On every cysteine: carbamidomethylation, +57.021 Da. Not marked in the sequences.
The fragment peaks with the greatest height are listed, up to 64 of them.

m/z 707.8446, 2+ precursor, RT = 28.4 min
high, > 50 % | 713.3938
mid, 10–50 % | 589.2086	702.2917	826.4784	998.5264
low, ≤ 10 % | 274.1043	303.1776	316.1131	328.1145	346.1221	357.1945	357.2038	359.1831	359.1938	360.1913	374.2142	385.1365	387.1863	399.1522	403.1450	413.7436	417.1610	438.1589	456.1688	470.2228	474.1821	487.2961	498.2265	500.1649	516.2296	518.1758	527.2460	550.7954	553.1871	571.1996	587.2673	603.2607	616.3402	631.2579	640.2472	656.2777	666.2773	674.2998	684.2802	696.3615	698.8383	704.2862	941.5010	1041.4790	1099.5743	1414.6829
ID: ADETGDIPEIAQR
Assignment confidence: 0.99
Molecular formula: C58H95N17O24 | Explained intensity: 87% | Backbone bonds with an ion: 9 of 12 | Protein's organism: Caulobacter vibrioides | Precursor neutral mass: 1413.675 Da | Order taken from the database: A1-E3, Q12-R13
Fragment matches: {"int. TGD": 274.1043, "y2": 303.1776, "b3": 316.1131, "int. DET-H2O": 328.1145, "int. DET": 346.1221, "y6(2+)": 357.2038, "y3": 374.2142, "int. TGDI": 387.1863, "b4-H2O": 399.1522, "int. DETG": 403.1450, "y7(2+)": 413.7436, "b4": 417.1610, "b5-H2O": 456.1688, "b5": 474.1821, "y4": 487.2961, "b6-H2O": 571.1996, "b6": 589.2086, "y5": 616.3402, "a7": 674.2998, "b7-H2O": 684.2802, "y6-NH3": 696.3615, "prec-H2O(2+)": 698.8383, "b7": 702.2917, "y6": 713.3938, "y7": 826.4784, "y8": 941.5010, "y9": 998.5264, "b10": 1041.4790, "y10": 1099.5743, "prec": 1414.6829}

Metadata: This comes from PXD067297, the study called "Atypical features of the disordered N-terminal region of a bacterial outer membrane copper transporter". The sample comes from Caulobacter vibrioides NA1000. Cleavage enzyme: trypsin. MS/MS acquired on timsTOF Pro.